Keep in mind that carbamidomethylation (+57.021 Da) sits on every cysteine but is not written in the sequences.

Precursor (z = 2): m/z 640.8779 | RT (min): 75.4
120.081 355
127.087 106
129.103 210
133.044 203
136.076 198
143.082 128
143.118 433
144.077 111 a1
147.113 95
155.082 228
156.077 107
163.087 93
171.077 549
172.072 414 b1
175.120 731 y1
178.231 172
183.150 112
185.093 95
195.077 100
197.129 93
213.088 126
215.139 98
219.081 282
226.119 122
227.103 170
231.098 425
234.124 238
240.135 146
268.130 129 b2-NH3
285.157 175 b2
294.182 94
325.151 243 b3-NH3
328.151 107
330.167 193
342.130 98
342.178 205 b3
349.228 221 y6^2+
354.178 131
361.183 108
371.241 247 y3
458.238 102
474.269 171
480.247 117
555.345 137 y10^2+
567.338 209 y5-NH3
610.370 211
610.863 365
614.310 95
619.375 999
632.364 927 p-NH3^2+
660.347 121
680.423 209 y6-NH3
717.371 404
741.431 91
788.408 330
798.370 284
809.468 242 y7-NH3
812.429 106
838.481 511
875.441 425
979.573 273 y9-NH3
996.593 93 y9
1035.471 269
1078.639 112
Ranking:
1. (+43.01)-QLGLELGRPVR 90%
Mods: carbamylation on the N-terminus | Theoretical neutral mass: 1279.7361 Da | Share of listed intensity explained: 31% | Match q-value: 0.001 | Protein match: Collagen alpha-2(XI) chain (COL11A2, P13942) | Stretches of unproven order: L4-E5, L6-R8, P9-V10

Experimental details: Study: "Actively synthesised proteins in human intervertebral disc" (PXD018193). The sample is from Homo sapiens. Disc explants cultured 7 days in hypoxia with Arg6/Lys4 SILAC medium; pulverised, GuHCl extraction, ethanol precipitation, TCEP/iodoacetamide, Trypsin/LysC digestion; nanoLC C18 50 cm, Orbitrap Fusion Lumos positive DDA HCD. Experimental condition: material: annulus fibrosus; clinical group: adolescent idiopathic scoliosis (young, non-degenerated); treatment: ex vivo explant culture with heavy arginine and lysine in hypoxia (1% oxygen); time: 7 days; medium: arginine- and lysine-free alpha-MEM with 10% dialysed FBS, Arg6 and Lys4. The peptides come from proteins digested with trypsin. Measured on Orbitrap Fusion Lumos (HCD).